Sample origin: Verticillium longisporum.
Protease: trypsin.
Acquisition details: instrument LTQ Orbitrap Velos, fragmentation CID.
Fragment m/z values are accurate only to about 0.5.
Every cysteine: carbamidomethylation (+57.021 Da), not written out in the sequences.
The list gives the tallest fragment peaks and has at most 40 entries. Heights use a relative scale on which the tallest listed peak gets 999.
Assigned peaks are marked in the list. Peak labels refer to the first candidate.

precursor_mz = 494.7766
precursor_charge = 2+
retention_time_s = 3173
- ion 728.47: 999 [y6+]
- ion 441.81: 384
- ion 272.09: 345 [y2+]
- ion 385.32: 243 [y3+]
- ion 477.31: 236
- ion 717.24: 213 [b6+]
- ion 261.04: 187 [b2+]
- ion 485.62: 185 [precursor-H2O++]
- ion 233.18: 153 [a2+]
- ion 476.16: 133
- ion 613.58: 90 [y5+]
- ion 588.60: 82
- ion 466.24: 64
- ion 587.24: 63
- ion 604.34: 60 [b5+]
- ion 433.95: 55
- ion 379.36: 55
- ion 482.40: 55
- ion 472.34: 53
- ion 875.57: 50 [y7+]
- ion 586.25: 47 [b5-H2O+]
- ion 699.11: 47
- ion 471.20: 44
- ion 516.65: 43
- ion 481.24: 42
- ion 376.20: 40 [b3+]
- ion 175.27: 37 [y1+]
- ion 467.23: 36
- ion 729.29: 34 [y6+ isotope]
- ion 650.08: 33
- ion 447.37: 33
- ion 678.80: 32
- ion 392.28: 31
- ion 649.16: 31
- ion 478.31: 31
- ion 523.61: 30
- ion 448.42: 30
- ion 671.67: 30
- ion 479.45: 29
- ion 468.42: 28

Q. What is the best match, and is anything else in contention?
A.
- LFDDLLPR - secure